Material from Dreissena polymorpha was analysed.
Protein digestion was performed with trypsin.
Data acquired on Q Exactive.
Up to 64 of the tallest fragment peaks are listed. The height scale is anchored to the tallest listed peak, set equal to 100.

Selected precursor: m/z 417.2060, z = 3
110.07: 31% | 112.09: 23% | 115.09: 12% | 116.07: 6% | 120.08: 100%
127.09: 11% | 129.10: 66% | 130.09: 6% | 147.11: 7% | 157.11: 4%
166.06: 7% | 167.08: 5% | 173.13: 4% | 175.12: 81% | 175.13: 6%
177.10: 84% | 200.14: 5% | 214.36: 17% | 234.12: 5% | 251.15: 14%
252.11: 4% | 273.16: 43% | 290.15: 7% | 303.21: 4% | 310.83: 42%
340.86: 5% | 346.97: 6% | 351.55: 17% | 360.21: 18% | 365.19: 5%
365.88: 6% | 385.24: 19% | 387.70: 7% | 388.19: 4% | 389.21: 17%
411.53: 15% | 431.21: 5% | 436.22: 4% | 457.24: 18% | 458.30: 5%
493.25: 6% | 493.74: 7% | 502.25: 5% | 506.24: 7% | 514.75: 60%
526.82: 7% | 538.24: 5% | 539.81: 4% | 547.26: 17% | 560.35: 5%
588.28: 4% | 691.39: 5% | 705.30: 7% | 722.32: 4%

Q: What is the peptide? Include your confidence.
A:
- GFDRNDRVDR 95%

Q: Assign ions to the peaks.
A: 120.08 (imm. F), 177.10 (a2), 175.12 (y1), 514.75 (y8-NH3^2), 273.16 (y4^2), 310.83 (y7^3), 112.09 (imm. R-NH3), 457.24 (y7-NH3^2), 389.21 (y3), 411.53 (p-NH3^3), 290.15 (y2), 705.30 (b6), 387.70 (y6^2), 431.21 (b7^2), 538.24 (b9^2), 157.11 (y1-H2O), 588.28 (y9-NH3^2)